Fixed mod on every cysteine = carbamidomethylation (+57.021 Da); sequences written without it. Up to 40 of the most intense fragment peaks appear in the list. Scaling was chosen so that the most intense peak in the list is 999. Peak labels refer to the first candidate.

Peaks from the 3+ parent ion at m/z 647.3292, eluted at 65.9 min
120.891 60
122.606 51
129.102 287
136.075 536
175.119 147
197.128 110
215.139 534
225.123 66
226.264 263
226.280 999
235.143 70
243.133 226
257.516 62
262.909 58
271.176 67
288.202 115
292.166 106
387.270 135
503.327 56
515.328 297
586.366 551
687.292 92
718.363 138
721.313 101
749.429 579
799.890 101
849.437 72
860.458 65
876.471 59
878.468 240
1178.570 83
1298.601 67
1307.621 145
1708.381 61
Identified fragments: 175.119 is y1 +R, 288.202 is y2 +I, 387.270 is y3 +V, 515.328 is y4 +Q, 586.366 is y5 +A, 749.429 is y6 +Y, 878.468 is y7 +E, 1178.570 is y10 +DGQ, 1307.621 is y11 +E, 718.363 is y12²⁺ +K, 799.890 is y13²⁺ +Y, 243.133 is b2 +EL, 271.176 is y2-NH3, 860.458 is y7-H2O, 225.123 is b2-H2O, 215.139 is a2, 292.166 is internal YK, 136.075 is immonium Y
Peptide: ELVYKEDGQEYAQVIR
Certainty: 0.99
Elemental formula: C86H134N22O29
Matched intensity: 63%
Bonds covered: 12 of 15
Protein: Uncharacterized protein (CHLRE_02g103550v5, A8I4H4)
Organism: Chlamydomonas reinhardtii
Neutral mass: 1938.966 Da
Order not fixed by the main ion series: E1-L2, D7-Q9

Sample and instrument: Organisms in this study: Synechocystis sp. PCC 6803 and Chlamydomonas reinhardtii. Experimental condition: extract: co-immunoprecipitation eluate, in-gel trypsin digest. The enzyme used for digestion was trypsin. Ions fragmented via HCD.